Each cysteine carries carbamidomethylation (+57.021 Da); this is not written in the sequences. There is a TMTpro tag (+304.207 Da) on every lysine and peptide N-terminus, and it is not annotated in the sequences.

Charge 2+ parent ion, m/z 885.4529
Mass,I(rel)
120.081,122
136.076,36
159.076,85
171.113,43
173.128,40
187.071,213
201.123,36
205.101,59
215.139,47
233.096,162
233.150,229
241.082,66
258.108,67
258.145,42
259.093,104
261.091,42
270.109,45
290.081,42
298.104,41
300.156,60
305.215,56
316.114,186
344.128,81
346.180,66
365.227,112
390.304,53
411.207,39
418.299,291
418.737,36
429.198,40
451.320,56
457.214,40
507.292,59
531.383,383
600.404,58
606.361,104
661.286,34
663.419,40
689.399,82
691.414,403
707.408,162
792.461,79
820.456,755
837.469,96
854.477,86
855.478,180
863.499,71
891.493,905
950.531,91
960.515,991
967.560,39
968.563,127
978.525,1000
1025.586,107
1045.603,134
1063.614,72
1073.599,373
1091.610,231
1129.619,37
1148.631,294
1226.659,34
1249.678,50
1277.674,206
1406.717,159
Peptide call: LLCEASLGEEMTL (99%)
Mods: only the fixed ones | Formula: C69[13C]7H129N15[15N]2O26S2 | Precursor mass error: +0.0 ppm | Matched intensity: 81% | Cleavages seen: 11 of 12 | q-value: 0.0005 | Species: Rattus norvegicus | Observed mass: 1768.891 Da
Peak annotations: {"159.076": "int AS", "171.113": "int LG", "173.128": "int SL-CO", "187.071": "int GE", "201.123": "int SL", "205.101": "int MT-CO", "215.139": "y(2)-H2O", "233.096": "int MT", "233.150": "y(2)", "241.082": "int EE-H2O", "258.145": "int SLG", "259.093": "int EE", "261.091": "int EM", "290.081": "int CE", "298.104": "int GEE-H2O", "300.156": "int LGE", "305.215": "tag ion", "316.114": "int GEE", "346.180": "y(3)-H2O", "390.304": "a(1)", "418.299": "b(1)", "429.198": "int LGEE", "531.383": "b(2)", "661.286": "y(6)-H2O", "663.419": "a(3)", "691.414": "b(3)", "792.461": "a(4)", "820.456": "b(4)", "863.499": "a(5)", "891.493": "b(5)", "950.531": "a(6)", "960.515": "b(6)-H2O", "978.525": "b(6)", "1063.614": "a(7)", "1073.599": "b(7)-H2O", "1091.610": "b(7)", "1148.631": "b(8)", "1249.678": "a(9)", "1277.674": "b(9)", "1406.717": "b(10)"}

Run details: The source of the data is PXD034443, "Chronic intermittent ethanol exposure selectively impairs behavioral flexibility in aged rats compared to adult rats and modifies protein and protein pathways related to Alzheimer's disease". In terms of species, the sample is from Rattus norvegicus. Sample details: material: hippocampus; time: young adult (8 weeks old at start); tmt mix: ethanol gavage and water gavage rats; fraction: 20. Proteins were cut into peptides with trypsin. Data were collected on Q Exactive HF.